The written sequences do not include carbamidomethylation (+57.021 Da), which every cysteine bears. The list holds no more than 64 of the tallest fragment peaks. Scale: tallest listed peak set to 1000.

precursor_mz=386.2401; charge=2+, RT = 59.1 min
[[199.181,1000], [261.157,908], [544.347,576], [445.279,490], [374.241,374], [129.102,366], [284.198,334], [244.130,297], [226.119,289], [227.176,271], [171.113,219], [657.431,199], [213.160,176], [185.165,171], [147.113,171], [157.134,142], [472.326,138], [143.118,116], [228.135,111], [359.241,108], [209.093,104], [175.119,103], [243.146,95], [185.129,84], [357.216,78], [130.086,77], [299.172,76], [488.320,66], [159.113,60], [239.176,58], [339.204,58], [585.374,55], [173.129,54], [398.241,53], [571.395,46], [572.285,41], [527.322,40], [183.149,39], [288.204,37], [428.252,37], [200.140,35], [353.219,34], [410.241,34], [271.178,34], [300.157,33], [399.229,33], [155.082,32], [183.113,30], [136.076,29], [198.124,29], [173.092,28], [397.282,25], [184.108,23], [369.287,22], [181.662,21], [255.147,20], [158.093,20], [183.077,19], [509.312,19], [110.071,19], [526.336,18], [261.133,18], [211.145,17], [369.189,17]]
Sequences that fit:
1) EAVLALR | 80%
2) NLVGIAGK | 5%
More than one sequence is compatible with the scan.
Peaks accounted for under the best match:
158.093  y1-NH3
173.092  a2
175.119  y1
183.077  b2-H2O
271.178  y2-NH3
288.204  y2
300.157  b3
359.241  y3
472.326  y4
571.395  y5

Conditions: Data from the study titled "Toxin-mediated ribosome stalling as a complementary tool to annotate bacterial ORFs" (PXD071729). Derived from Mycobacterium tuberculosis H37Rv. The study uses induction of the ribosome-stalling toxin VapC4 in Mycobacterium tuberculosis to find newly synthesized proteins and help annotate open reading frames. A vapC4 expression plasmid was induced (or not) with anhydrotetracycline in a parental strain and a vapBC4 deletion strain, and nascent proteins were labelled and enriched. Protease: trypsin. Data acquired on Orbitrap Eclipse.